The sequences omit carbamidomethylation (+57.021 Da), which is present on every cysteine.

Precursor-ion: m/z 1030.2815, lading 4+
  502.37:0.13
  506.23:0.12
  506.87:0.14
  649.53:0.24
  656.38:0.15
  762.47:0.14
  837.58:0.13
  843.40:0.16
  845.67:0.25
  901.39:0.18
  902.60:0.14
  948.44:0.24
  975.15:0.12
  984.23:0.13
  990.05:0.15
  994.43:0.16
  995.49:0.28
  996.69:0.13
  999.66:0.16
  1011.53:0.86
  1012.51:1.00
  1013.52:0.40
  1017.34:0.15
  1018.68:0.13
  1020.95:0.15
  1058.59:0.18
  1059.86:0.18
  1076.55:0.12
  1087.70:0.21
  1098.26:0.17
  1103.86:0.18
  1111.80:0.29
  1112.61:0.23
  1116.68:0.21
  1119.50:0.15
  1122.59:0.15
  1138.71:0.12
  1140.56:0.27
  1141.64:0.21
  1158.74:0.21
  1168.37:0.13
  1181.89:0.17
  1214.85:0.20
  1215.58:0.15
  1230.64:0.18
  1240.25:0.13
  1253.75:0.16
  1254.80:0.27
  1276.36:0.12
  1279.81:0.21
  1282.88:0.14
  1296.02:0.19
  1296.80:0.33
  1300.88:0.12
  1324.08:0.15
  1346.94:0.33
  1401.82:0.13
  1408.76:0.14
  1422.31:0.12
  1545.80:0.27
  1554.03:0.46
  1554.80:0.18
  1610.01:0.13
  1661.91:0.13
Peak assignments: b6 (656.38) | y9 (843.40) | y17++ (845.67) | y11 (1011.53) | b19++ (1012.51) | y21++ (1076.55) | b21++ (1158.74) | y25++ (1276.36) | b23++ (1296.80) | b28++ (1554.03)
Possible sequences:
* INSLLDPQSPFLELSQLAGYQ(+0.98)LYGEDDVPAGGIITGIGR (35%)

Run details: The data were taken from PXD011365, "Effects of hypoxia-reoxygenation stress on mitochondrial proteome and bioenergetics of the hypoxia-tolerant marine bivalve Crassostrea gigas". Sample source (organism): Magallana gigas. Sample conditions: material: gill mitochondria; extract: phosphoprotein-enriched mitochondrial proteins. Enzymatic digestion was performed using trypsin. MS2 resolution: low (0.5 m/z tolerance).